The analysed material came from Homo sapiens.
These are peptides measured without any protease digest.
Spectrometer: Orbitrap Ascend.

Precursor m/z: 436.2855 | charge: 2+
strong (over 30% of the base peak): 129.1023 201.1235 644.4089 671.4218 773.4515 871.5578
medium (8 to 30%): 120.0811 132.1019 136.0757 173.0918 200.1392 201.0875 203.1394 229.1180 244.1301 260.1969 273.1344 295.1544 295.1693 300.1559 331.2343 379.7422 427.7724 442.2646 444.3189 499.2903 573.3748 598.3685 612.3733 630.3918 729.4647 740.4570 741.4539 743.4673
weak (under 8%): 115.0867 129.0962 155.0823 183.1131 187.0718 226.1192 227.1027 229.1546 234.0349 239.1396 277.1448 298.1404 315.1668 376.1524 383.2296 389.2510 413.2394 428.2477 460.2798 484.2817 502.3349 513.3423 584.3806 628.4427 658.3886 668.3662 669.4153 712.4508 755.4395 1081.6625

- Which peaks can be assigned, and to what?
  y1	132.10
y2	260.20
y3	331.23
y4	444.32
y6	628.44
y7	743.47
b2	244.13
b3	315.17
b4	428.25
b6	612.37
b2-H2O	226.12
b2-NH3	227.10
b3-NH3	298.14
a6	584.38
prec-NH3++	427.77
prec	871.56

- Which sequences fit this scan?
  * KDAIIAKL	very high, 99%

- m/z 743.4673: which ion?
  Identity of m/z 743.4673: y7 - the last 7 residues (DAIIAKL), charge 1+.